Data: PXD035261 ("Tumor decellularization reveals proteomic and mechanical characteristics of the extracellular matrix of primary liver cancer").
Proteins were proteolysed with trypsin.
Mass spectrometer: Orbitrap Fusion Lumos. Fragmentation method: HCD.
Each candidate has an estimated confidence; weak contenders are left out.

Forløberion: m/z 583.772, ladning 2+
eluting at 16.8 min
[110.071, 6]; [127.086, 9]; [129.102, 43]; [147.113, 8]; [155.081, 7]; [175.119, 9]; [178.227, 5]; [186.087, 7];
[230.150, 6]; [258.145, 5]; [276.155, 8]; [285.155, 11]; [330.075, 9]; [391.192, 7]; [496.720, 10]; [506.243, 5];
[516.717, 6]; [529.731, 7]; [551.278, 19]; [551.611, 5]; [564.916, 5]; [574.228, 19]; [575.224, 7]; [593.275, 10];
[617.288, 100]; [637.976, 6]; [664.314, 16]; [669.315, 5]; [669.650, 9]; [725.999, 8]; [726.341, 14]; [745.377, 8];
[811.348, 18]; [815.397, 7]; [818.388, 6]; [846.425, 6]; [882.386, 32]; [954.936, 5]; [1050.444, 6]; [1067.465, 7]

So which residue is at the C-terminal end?
Lysine (K).

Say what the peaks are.
129.10 a2, 147.11 y1, 258.15 y2-H2O, 276.16 y2, 285.16 b3, 496.72 y9-H2O²⁺, 506.24 y4, 593.28 y5, 664.31 y6, 811.35 y7, 818.39 y8-CH4SO, 882.39 y8, 1050.44 y10-NH3, 1067.47 y10

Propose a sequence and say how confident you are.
{"VGQAM[Oxidation]ASTEEK": "99%"}

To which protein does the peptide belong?
Dolichyl-diphosphooligosaccharide--protein glycosyltransferase subunit STT3A (STT3A, P46977), residues 555 to 565.

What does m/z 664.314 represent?
m/z 664.314: y6, the last 6 residues (ASTEEK), charge 1+.

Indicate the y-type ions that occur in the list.
y1, y2, y4, y5, y6, y7, y8 and y10.

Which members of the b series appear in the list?
b3.